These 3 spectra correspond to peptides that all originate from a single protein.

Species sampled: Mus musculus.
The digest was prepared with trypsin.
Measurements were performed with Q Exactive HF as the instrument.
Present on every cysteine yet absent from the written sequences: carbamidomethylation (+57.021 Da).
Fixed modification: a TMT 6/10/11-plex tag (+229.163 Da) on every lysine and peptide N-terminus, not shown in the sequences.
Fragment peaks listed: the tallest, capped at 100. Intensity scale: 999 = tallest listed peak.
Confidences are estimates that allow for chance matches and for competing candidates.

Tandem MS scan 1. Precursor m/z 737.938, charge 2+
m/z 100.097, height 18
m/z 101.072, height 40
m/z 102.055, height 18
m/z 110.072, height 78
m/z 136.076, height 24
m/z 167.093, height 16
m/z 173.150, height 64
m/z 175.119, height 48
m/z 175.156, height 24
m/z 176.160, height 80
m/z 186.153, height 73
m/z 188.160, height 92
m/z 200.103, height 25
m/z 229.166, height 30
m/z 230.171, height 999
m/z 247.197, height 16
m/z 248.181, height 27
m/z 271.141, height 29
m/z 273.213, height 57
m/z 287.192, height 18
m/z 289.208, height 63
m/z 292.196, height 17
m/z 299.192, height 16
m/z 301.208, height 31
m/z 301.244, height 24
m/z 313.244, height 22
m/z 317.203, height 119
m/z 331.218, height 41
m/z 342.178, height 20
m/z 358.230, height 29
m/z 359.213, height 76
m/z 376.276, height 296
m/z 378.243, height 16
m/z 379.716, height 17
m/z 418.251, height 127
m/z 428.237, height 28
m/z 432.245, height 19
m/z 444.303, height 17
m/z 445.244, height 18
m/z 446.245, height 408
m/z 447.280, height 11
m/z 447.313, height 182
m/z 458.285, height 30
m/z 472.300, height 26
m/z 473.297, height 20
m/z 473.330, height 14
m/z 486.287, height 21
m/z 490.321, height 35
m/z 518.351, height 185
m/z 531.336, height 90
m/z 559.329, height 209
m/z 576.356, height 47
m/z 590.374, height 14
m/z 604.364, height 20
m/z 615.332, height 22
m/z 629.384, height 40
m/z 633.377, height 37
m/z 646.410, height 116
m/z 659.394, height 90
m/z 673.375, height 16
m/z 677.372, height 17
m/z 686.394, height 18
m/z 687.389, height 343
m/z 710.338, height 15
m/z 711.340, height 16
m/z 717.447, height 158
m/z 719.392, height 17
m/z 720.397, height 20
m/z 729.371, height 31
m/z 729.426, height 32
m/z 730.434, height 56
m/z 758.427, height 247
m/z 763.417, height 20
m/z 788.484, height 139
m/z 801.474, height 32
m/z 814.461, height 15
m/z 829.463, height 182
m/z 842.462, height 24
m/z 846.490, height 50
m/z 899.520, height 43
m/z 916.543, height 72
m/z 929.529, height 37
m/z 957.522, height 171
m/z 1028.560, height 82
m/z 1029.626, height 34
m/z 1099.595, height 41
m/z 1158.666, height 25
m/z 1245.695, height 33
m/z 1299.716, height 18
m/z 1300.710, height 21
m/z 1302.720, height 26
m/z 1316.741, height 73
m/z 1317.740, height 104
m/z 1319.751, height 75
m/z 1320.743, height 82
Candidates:
* SELQAAQAAK | confident
Peak identities: 101.072 (Imm-Q); 102.055 (Imm-E); 200.103 (internal-QA); 230.171 (cleaved tag); 271.141 (internal-QAA); 289.208 (a(1)); 317.203 (b(1)); 342.178 (internal-AAQA); 376.276 (y(1)); 418.251 (a(2)); 428.237 (b(2)-H2O); 446.245 (b(2)); 447.313 (y(2)); 518.351 (y(3)); 531.336 (a(3)); 559.329 (b(3)); 629.384 (y(4)-NH3); 646.410 (y(4)); 659.394 (a(4)); 687.389 (b(4)); 717.447 (y(5)); 729.426 (precursor-NH3++); 730.434 (a(5)); 758.427 (b(5)); 788.484 (y(6)); 829.463 (b(6)); 899.520 (y(7)-NH3); 916.543 (y(7)); 929.529 (a(7)); 957.522 (b(7)); 1028.560 (b(8)); 1029.626 (y(8)); 1099.595 (b(9)); 1158.666 (y(9))

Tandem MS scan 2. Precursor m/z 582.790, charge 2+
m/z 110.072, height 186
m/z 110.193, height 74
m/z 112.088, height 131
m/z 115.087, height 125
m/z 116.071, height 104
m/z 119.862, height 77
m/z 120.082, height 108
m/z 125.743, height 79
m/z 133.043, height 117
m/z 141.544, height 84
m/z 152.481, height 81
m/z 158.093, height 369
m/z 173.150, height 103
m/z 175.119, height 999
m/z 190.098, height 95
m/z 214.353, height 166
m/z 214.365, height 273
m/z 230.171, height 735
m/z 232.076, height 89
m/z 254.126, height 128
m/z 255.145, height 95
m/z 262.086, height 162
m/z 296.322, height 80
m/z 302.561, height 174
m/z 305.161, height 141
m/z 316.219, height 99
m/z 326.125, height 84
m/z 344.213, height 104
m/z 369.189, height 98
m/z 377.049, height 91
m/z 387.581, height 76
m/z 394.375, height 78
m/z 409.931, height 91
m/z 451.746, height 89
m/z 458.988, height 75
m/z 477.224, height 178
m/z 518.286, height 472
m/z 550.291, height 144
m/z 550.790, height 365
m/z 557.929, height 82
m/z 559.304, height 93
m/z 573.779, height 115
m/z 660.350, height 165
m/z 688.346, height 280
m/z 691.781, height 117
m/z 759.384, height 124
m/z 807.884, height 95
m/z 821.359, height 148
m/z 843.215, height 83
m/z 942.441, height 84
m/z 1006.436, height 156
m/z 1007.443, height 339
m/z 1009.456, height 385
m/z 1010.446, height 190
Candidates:
* NSQEACAR | fairly confident
Peak identities: 112.088 (Imm-R-NH3); 133.043 (Imm-C(cam)); 158.093 (y(1)-NH3); 175.119 (y(1)); 230.171 (cleaved tag); 316.219 (a(1)); 344.213 (b(1)); 477.224 (y(4)); 559.304 (b(3)); 573.779 (precursor-H2O++); 660.350 (a(4)); 688.346 (b(4)); 759.384 (b(5)); 821.359 (y(7))

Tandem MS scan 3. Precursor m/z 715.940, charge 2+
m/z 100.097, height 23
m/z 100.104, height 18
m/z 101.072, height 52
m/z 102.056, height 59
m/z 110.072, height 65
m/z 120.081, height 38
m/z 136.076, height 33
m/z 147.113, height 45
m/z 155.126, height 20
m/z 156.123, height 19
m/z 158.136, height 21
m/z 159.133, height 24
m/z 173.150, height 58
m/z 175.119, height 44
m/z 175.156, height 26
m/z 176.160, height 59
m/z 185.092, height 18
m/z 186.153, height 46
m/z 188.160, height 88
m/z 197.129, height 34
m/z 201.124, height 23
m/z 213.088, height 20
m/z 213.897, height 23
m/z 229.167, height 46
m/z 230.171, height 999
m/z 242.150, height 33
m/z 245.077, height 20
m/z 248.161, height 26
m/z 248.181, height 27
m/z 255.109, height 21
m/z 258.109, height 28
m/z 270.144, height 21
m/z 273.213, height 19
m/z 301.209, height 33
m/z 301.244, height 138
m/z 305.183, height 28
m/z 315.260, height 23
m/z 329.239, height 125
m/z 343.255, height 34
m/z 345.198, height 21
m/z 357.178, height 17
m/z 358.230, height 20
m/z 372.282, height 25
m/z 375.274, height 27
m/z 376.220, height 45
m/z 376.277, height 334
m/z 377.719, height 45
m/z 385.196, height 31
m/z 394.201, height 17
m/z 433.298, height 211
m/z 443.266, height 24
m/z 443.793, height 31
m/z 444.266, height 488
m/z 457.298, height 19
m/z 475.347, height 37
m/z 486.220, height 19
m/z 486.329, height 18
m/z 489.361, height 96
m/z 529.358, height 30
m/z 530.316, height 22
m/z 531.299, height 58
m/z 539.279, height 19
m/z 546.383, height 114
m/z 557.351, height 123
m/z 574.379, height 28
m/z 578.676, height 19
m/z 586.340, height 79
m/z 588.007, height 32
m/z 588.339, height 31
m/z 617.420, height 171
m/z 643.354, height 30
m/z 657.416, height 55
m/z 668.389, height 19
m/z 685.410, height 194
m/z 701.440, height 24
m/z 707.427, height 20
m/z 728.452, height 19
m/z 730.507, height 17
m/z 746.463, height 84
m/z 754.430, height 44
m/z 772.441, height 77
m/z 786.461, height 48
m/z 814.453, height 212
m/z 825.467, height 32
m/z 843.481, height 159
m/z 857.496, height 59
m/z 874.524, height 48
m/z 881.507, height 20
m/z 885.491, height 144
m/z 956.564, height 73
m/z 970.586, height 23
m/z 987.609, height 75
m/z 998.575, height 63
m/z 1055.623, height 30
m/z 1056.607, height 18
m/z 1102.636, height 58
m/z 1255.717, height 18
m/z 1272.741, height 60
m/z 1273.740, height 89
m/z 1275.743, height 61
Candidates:
* VDLQEALGK | confident
Peak identities: 101.072 (Imm-Q); 102.056 (Imm-E); 230.171 (cleaved tag); 242.150 (internal-LQ); 258.109 (internal-QE); 301.244 (a(1)); 329.239 (b(1)); 357.178 (internal-DLQ); 376.277 (y(1)); 433.298 (y(2)); 444.266 (b(2)); 486.220 (internal-DLQE); 529.358 (a(3)); 546.383 (y(3)); 557.351 (b(3)); 617.420 (y(4)); 657.416 (a(4)); 668.389 (b(4)-NH3); 685.410 (b(4)); 707.427 (precursor-NH3++); 728.452 (y(5)-H2O); 746.463 (y(5)); 786.461 (a(5)); 814.453 (b(5)); 857.496 (y(6)-NH3); 874.524 (y(6)); 885.491 (b(6)); 970.586 (y(7)-NH3); 987.609 (y(7)); 998.575 (b(7)); 1102.636 (y(8))

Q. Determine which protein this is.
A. Pericentrin (Pcnt, P48725).